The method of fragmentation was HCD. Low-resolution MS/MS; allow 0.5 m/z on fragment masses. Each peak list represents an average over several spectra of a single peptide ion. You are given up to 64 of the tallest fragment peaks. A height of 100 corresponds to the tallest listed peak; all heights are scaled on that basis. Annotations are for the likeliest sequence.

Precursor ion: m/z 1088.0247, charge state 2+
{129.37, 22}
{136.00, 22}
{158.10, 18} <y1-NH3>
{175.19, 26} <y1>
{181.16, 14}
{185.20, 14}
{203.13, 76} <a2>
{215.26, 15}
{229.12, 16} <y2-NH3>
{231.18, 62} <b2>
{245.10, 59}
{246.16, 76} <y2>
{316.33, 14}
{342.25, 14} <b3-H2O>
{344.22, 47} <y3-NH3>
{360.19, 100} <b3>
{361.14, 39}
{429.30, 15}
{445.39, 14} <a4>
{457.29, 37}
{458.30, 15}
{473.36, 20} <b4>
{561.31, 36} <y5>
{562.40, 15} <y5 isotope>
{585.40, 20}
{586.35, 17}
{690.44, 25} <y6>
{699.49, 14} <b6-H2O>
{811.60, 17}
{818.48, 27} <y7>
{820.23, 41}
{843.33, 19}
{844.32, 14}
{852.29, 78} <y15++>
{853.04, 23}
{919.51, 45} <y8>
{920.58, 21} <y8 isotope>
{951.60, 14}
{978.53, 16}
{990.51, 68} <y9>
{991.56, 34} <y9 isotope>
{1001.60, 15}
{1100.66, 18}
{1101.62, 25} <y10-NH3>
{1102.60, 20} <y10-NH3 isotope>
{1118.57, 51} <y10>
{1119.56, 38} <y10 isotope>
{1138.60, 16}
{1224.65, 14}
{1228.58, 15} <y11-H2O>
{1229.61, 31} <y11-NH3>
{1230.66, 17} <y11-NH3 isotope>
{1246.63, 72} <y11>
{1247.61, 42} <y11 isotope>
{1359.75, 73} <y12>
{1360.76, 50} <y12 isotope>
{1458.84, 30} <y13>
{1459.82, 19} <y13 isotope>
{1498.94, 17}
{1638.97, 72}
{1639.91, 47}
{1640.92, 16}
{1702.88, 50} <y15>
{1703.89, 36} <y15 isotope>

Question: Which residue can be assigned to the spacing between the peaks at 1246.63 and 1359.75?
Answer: Gap: 113.12 | Match: leucine or isoleucine (L/I) | Residue mass: 113.08

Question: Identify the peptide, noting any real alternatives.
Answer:
1. MVELPM[Oxidation]VLQQATQEAEDAR (prob. 99%)

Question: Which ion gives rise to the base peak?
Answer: Ion b3 is the peak at m/z 360.19: the first 3 residues (MVE), charge 1+.

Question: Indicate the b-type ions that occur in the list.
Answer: b2, b3 and b4.

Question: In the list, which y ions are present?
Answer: y1, y2, y5, y6, y7, y8, y9, y10, y11, y12, y13 and y15.